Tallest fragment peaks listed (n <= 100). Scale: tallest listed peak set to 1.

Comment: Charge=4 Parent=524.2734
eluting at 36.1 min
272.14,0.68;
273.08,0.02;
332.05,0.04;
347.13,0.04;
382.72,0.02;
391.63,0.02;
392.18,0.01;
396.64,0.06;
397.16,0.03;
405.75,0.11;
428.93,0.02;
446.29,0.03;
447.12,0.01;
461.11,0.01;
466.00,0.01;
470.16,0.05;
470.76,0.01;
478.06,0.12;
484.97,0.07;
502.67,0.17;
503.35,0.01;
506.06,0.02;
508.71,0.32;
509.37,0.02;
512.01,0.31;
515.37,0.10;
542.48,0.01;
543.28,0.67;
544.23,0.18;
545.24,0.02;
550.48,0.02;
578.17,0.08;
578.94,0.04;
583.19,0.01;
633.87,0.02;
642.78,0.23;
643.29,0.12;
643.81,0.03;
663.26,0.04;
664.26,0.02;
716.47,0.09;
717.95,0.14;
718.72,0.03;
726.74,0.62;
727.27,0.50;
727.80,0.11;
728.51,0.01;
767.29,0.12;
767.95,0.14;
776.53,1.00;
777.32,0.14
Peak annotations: y3 (347.13), y4 (446.29), y5 (543.28), y5^2 (272.14), y11^2 (578.17), y12^2 (642.78), y13^2 (716.47), y13^3 (478.06), b6 (663.26), b7^2 (405.75), b8^2 (470.16), b13^2 (726.74), b14^2 (776.53), y12-H2O^2 (633.87), b13-H2O^2 (717.95), y14^3 or b14-H2O^3 (512.01), y14^2 or b14-H2O^2 (767.29), y5 M+1 (544.23), b6 M+1 (664.26)
Best candidate: LHVPDTFEGHFDGVPVISK (prob. 0.99)
Modified residues: none; Theoretical neutral mass: 2093.0582 Da; Precursor mass error: +3.0 ppm; Share of listed intensity explained: 68%; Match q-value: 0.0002; Protein's organism: Homo sapiens; Observed mass: 2093.064 Da; Peptide ends: one end was not made by the enzyme

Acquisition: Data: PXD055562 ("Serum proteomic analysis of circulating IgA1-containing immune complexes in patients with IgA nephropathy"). Species: Homo sapiens. Conditions of this sample: material: blood serum; extract: monomeric IgA1 fraction. Proteins were proteolysed with trypsin. Mass spectrometer used: LTQ Orbitrap Velos. Fragment m/z values are accurate only to about 0.5.